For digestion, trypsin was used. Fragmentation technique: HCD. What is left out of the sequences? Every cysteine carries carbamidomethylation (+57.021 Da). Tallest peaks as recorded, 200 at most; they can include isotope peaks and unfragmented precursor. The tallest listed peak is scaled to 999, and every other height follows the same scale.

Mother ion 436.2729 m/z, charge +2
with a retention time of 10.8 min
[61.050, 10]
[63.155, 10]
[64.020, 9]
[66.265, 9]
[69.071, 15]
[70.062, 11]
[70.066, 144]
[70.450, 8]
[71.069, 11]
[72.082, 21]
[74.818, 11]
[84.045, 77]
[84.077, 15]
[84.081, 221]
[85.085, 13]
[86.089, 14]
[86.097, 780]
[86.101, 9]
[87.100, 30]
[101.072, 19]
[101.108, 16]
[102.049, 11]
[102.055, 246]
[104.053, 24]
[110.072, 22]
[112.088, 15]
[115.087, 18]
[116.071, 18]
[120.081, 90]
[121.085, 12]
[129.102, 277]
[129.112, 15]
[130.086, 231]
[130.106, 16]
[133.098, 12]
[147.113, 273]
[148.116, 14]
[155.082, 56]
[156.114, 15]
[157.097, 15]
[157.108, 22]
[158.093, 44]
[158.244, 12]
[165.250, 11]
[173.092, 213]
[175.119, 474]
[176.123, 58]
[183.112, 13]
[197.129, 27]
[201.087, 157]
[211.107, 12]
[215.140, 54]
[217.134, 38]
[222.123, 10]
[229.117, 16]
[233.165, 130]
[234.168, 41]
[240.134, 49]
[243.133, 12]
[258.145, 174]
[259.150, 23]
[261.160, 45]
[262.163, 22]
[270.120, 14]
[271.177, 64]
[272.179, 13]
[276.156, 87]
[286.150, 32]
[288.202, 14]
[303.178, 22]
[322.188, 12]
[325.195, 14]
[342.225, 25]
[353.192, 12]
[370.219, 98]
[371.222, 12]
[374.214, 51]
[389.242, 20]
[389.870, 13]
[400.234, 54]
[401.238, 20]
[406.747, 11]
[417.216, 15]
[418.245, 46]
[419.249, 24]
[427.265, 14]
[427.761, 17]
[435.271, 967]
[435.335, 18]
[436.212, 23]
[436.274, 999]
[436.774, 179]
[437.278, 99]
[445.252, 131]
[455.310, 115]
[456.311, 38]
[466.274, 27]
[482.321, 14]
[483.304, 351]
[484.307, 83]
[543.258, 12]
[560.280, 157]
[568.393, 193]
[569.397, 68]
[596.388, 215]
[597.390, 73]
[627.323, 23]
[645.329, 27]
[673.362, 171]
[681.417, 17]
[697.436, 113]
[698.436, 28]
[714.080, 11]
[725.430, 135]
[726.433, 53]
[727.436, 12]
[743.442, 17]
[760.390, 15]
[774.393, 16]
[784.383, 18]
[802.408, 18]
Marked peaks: 72.08 immonium V, 84.05 immonium E-H2O, 84.08 immonium K-NH3, 85.09 immonium K-NH3 isotope, 86.10 immonium L/I, 87.10 immonium L/I isotope, 101.11 immonium K, 102.06 immonium E, 112.09 immonium R-NH3, 129.10 y1-H2O+, 129.11 a1+, 130.09 y1-NH3+, 130.11 y1-H2O+ isotope, 147.11 y1+, 148.12 y1+ isotope, 258.15 y2-H2O+, 259.15 y2-H2O+ isotope, 276.16 y2+, 342.23 a4+, 353.19 b4-NH3+, 370.22 b4+, 371.22 b4+ isotope, 389.24 y3+, 427.27 precursor-H2O++, 427.76 precursor-NH3++, 436.27 precursor++, 436.77 precursor++ isotope, 437.28 precursor++ 2nd isotope, 455.31 a5+, 456.31 a5+ isotope, 466.27 b5-NH3+, 483.30 b5+, 484.31 b5+ isotope, 568.39 a6+, 569.40 a6+ isotope, 596.39 b6+, 597.39 b6+ isotope, 697.44 a7+, 698.44 a7+ isotope, 725.43 b7+, 726.43 b7+ isotope, 727.44 b7+ 2nd isotope
Top candidate: RGGVIIEK
Estimated confidence: strong
Formula: C38H70N12O11
Theoretical neutral mass: 870.5287 Da
Cleavages seen: 4 of 7
Observed mass: 870.531 Da